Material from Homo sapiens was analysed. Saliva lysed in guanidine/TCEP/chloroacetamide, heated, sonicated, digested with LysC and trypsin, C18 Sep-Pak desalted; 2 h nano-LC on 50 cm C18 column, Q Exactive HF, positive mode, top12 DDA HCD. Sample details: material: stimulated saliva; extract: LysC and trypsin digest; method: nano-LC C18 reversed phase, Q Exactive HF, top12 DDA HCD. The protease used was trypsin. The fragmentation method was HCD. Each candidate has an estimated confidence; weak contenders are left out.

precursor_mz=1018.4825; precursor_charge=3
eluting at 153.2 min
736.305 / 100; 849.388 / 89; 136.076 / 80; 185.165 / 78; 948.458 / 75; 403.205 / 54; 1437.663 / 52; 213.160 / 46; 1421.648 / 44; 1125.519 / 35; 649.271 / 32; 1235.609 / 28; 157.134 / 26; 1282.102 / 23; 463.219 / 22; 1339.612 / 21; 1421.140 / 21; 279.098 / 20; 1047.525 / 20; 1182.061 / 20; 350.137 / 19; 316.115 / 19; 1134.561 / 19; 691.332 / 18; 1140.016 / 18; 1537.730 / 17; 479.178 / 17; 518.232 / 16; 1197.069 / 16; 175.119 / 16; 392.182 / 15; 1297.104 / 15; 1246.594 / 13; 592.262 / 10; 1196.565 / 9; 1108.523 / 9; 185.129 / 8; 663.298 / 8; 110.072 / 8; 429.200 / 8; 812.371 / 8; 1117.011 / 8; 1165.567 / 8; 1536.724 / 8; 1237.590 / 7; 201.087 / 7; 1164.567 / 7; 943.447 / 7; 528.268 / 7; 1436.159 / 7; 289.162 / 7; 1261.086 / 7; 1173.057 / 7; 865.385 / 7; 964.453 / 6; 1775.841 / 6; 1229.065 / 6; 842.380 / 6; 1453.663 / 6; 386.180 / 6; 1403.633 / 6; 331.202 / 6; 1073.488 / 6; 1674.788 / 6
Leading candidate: VLYDAELSQMQ(+0.98)THVSDTSVVLSMDNNR, probability 0.55; alternatively VLYDAELSQ(+0.98)MQTHVSDTSVVLSMDNNR, probability 0.45
From protein: Keratin, type II cytoskeletal 4 (KRT4, P19013); Taxon: Homo sapiens
Peak assignments (best match):
- 110.072: Imm-H
- 136.076: Imm-Y
- 175.119: y1
- 185.165: a2
- 201.087: int AE
- 213.160: b2
- 279.098: int YD
- 289.162: y2
- 316.115: int DAE
- 350.137: int YDA
- 386.180: y3-NH3
- 392.182: int LYD
- 403.205: y3
- 429.200: int DAEL
- 463.219: int LYDA
- 479.178: int YDAE
- 518.232: y4
- 649.271: y5
- 691.332: b6
- 736.305: y6
- 849.388: y7
- 943.447: y17-H2O++
- 948.458: y8
- 1047.525: y9
- 1073.488: y19-NH3++
- 1117.011: y20-NH3++
- 1125.519: y20++
- 1134.561: y10
- 1173.057: y21-H2O++
- 1182.061: y21++
- 1235.609: y11
- 1282.102: y23++
- 1339.612: y24++
- 1421.140: y25++
- 1421.648: y25++ isotope
- 1437.663: y13
- 1536.724: y14